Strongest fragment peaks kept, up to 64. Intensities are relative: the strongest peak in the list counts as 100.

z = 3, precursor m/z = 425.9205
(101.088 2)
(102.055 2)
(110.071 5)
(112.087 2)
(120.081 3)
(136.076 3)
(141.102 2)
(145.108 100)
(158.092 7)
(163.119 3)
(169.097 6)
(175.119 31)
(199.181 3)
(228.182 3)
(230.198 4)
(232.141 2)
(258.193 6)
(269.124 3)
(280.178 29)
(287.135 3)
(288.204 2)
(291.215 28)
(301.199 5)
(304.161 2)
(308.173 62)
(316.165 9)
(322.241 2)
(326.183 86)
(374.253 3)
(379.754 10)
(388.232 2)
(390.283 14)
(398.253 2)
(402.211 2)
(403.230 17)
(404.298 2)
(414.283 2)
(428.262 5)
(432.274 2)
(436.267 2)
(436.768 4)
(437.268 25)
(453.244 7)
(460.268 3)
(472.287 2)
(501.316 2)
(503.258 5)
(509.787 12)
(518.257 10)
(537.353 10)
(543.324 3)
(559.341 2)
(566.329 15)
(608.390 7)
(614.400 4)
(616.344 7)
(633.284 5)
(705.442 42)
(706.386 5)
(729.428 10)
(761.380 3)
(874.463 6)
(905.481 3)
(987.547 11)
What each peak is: {"cleaved tag": 145.108, "y_1": 175.119, "b_5^2": 437.268, "y_3": 403.230, "y_7^2": 509.787, "y_4": 518.257, "b_4^2": 379.754, "y_6^2": 453.244, "y_1-17": 158.092, "internal IK[iTRAQ4plex]DD": 616.344, "b_1": 258.193, "b_5-18^2": 428.262, "internal K[iTRAQ4plex]DD": 503.258, "y_5": 633.284, "a_1": 230.198, "y_6": 905.481, "y_2-17": 287.135, "immonium R-17": 112.087, "b_3^2": 322.241, "immonium E": 102.055, "internal IK[iTRAQ4plex]D": 501.316, "y_2": 304.161}
Ranked matches:
1) [iTRAQ4plex]-LIK[iTRAQ4plex]DDVER (99%)
Mods: an iTRAQ 4-plex tag on the N-terminus and an iTRAQ 4-plex tag on K3; Molecular formula: C50[13C]6H98N14[15N]2O17; Theoretical neutral mass: 1274.7438 Da; Error: -3.2 ppm; Explained intensity: 39%; Backbone bonds with an ion: 7 of 7; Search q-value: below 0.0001; Organism: Mus musculus; Measured neutral mass: 1274.740 Da; Order not shown by the fragments: none

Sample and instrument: Source species: Mus musculus. Digestion enzyme: trypsin. Source instrument: Q Exactive.